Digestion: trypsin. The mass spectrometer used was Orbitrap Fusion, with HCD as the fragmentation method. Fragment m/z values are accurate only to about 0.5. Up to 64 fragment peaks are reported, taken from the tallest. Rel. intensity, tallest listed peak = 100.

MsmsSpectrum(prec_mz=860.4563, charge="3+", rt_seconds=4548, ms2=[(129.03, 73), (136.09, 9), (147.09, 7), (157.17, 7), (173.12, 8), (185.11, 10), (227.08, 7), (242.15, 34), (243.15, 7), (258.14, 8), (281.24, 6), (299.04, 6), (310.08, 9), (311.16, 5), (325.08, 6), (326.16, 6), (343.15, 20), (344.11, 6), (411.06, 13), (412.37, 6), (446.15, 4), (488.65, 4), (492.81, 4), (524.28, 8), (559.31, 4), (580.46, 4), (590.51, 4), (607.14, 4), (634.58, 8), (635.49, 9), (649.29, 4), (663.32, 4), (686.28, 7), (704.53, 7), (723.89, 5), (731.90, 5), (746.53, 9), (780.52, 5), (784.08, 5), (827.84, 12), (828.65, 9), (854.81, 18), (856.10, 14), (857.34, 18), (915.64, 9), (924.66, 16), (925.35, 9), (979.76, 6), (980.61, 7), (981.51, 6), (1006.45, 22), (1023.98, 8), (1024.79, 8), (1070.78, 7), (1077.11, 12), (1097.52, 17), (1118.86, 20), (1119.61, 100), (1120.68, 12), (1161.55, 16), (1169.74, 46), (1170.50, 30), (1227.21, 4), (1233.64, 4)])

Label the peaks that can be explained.
147.09  y1 +K
310.08  y2 +Y
411.06  y3 +T
524.28  y4 +I
924.66  y16^2+
1006.45  y17^2+ +Y
1118.86  y19^2+ +PE
746.53  y19^3+
1169.74  y20^2+ +T
1233.64  y21^2+ +K
242.15  b2 +LK
343.15  b3 +T
129.03  y1-H2O
915.64  y16-H2O^2+
325.08  b3-H2O
925.35  b8-H2O
136.09  Y immonium

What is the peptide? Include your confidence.
LKTPEYPNGREIIVICNDITYK 99%

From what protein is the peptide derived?
acetyl-CoA carboxylase (LOC108715603, A0A1L8HZX3), residues 1745 to 1766.

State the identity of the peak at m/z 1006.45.
mz=1006.45; ion=y17^2+; description=the last 17 residues (YPNGREIIVICNDITYK), charge 2+

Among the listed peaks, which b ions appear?
b2 and b3.